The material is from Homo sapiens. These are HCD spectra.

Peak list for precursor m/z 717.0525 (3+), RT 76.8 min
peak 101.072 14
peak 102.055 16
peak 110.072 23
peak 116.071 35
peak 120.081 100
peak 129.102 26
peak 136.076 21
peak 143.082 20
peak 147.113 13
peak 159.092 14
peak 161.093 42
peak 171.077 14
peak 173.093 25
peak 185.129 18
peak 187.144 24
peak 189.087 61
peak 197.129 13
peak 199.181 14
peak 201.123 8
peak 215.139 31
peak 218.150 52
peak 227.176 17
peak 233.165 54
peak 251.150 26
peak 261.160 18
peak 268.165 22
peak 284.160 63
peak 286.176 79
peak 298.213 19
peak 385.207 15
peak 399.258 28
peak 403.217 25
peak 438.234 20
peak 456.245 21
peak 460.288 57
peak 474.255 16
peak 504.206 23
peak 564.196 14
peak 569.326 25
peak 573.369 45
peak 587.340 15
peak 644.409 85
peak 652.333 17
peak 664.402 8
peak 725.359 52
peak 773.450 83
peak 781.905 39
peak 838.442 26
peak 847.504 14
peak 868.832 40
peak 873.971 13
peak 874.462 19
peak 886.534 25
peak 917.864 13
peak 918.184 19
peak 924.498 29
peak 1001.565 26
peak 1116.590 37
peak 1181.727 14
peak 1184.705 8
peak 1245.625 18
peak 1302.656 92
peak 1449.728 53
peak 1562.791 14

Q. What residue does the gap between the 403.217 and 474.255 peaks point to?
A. A difference of 71.038 is observed; it matches alanine (A), residue mass 71.037.

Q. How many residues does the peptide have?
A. Number of residues: 20.

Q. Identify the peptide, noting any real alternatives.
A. STITALLFGEDDLEALKAKN (confident, 99%)

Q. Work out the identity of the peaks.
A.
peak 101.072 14 ?
peak 102.055 16 imm. E
peak 110.072 23 ?
peak 116.071 35 ?
peak 120.081 100 imm. F
peak 129.102 26 ?
peak 136.076 21 ?
peak 143.082 20 ?
peak 147.113 13 ?
peak 159.092 14 ?
peak 161.093 42 a2
peak 171.077 14 b2-18
peak 173.093 25 int TA
peak 185.129 18 int AL
peak 187.144 24 int TI-28
peak 189.087 61 b2
peak 197.129 13 int TI-18
peak 199.181 14 int LL-28
peak 201.123 8 ?
peak 215.139 31 int TI
peak 218.150 52 ?
peak 227.176 17 int LL
peak 233.165 54 ?
peak 251.150 26 ?
peak 261.160 18 y2
peak 268.165 22 int ITA-18
peak 284.160 63 b3-18
peak 286.176 79 int ITA
peak 298.213 19 int ALL
peak 385.207 15 b4-18
peak 399.258 28 int ITAL
peak 403.217 25 b4
peak 438.234 20 ?
peak 456.245 21 b5-18
peak 460.288 57 y4
peak 474.255 16 b5
peak 504.206 23 ?
peak 564.196 14 ?
peak 569.326 25 b6-18
peak 573.369 45 y5
peak 587.340 15 b6
peak 644.409 85 y6
peak 652.333 17 ?
peak 664.402 8 ?
peak 725.359 52 y13^2+
peak 773.450 83 y7
peak 781.905 39 y14^2+
peak 838.442 26 y15^2+
peak 847.504 14 b8
peak 868.832 40 ?
peak 873.971 13 y16^2+
peak 874.462 19 ?
peak 886.534 25 y8
peak 917.864 13 ?
peak 918.184 19 ?
peak 924.498 29 y17^2+
peak 1001.565 26 y9
peak 1116.590 37 y10
peak 1181.727 14 ?
peak 1184.705 8 ?
peak 1245.625 18 y11
peak 1302.656 92 y12
peak 1449.728 53 y13
peak 1562.791 14 y14

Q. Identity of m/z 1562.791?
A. m/z 1562.791 is assigned as y14, that is, the last 14 residues (LFGEDDLEALKAKN), charge 1+.

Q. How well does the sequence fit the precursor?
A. The expected m/z is 717.0511, making the error +2.0 ppm.

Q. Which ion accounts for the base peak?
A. The signal at m/z 120.081 corresponds to imm. F, namely the immonium ion of phenylalanine.